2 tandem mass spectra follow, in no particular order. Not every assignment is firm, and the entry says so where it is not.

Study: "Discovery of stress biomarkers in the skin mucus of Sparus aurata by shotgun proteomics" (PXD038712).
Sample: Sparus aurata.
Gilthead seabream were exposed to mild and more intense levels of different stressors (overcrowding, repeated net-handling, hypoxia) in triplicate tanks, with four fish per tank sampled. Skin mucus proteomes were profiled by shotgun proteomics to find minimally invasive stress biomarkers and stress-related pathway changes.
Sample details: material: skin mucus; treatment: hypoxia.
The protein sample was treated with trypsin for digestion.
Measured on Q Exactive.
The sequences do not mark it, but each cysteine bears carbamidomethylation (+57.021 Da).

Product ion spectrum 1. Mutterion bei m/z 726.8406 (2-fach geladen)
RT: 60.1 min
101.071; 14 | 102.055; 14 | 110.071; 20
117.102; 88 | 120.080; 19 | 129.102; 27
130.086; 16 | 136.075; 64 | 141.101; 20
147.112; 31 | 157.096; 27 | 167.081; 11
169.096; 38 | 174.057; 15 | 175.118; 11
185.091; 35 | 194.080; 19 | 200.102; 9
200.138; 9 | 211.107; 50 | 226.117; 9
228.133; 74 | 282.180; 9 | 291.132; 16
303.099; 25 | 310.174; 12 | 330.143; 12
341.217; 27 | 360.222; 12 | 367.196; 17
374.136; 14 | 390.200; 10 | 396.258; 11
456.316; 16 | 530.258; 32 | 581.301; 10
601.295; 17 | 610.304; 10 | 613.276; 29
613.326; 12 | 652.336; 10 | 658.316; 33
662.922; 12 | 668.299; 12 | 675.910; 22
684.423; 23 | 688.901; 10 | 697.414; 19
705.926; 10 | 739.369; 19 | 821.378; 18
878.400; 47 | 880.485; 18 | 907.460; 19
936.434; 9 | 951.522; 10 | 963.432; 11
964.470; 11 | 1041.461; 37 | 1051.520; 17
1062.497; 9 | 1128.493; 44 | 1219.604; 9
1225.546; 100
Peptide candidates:
1. VQPSYGYGAYGYK - 75%
Fragment ions:
* 101.071 = imm. Q
* 129.102 = y1-H2O
* 130.086 = y1-NH3
* 136.075 = imm. Y
* 147.112 = y1
* 157.096 = int(PS-CO)
* 167.081 = int(PS-H2O)
* 185.091 = int(PS)
* 200.138 = a2
* 211.107 = b2-NH3
* 226.117 = int(QP)
* 228.133 = b2
* 310.174 = y2
* 367.196 = y3
* 530.258 = y4
* 601.295 = y5
* 613.276 = y11 2+
* 658.316 = y6
* 668.299 = y12-H2O 2+
* 821.378 = y7
* 878.400 = y8
* 1041.461 = y9
* 1128.493 = y10
* 1225.546 = y11

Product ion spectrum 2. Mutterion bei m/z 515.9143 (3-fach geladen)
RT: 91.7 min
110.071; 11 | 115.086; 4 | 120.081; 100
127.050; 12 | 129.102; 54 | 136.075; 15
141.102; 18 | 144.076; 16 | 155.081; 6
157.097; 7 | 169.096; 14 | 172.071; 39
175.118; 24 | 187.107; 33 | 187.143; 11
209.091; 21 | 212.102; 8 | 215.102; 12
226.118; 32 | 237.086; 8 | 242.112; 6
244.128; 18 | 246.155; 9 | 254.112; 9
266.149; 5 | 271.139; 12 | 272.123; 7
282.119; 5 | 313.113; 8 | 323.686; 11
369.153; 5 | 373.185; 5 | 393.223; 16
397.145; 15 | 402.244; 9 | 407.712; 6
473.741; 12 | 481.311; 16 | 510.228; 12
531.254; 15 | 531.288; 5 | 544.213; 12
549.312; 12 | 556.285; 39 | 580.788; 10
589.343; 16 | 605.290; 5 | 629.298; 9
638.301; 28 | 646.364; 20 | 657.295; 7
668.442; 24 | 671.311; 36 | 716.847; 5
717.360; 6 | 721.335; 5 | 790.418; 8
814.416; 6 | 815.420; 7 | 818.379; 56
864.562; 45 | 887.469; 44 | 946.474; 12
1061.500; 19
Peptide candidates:
1. NGVDVDKFDYFAR - 75%
Fragment ions:
* 120.081 = imm. F
* 129.102 = int(GV-CO)
* 136.075 = imm. Y
* 144.076 = a2
* 157.097 = int(GV)
* 172.071 = b2
* 175.118 = y1
* 187.107 = int(VD-CO)
* 215.102 = int(VD)
* 244.128 = int(DK)
* 246.155 = y2
* 254.112 = b3-NH3
* 271.139 = b3
* 272.123 = int(GVD)
* 393.223 = y3
* 473.741 = y7 2+
* 531.254 = y8 2+
* 556.285 = y4
* 580.788 = y9 2+
* 629.298 = y10-H2O 2+
* 638.301 = y10 2+
* 671.311 = y5
* 818.379 = y6
* 946.474 = y7
* 1061.500 = y8